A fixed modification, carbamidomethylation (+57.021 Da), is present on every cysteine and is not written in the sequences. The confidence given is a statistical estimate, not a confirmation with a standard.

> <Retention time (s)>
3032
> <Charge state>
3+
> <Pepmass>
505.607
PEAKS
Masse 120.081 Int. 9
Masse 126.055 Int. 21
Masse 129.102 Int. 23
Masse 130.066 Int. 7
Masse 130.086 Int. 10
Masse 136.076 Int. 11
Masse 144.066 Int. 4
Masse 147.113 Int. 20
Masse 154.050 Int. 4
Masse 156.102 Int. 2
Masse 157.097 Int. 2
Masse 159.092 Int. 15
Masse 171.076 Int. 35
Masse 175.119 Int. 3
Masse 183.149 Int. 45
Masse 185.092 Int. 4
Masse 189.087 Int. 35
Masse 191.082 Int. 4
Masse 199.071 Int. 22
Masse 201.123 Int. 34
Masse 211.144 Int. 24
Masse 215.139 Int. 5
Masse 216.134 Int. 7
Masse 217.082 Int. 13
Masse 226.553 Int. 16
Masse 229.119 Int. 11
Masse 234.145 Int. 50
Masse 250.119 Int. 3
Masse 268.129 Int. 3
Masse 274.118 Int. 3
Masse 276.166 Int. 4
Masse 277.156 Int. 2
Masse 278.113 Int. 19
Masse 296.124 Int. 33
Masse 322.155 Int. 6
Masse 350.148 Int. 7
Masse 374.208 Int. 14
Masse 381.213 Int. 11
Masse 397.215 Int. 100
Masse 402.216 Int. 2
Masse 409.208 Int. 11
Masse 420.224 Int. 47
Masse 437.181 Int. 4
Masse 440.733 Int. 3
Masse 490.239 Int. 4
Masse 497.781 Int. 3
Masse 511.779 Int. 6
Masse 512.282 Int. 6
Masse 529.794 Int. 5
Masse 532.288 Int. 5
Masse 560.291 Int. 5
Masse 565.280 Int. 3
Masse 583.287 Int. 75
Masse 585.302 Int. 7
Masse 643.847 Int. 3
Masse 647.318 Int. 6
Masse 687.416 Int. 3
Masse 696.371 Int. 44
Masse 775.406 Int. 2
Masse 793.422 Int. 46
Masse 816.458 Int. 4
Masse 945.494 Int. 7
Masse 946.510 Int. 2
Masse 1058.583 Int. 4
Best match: DIVEIEESRPLSK
How sure: 0.99
Mods: none; Formula: C65H111N17O24; Theoretical neutral mass: 1513.7988 Da; Protein match: Small ribosomal subunit protein uS17 (rpsQ, H9UD88); Species: Fervidobacterium pennivorans; Measured neutral mass: 1513.799 Da; Order not shown by the fragments: D1-I2, V3-E4, S8-L11
Interpreted peaks: y1 at 147.113 | y2 at 234.145 | y6 at 687.416 | y7 at 816.458 | y8 at 945.494 | y9 at 1058.583 | y9++ at 529.794 | y11++ at 643.847 | b2 at 229.119 | y1-H2O at 129.102 | y1-NH3 at 130.086 | y2-H2O at 216.134 | a2 at 201.123

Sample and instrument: The specimen is from Fervidobacterium pennivorans DSM 9078. Sample conditions: strain: DSM 9078; genome: CP003260. The digestion used trypsin. Mass spectrometer: Orbitrap Exploris 480.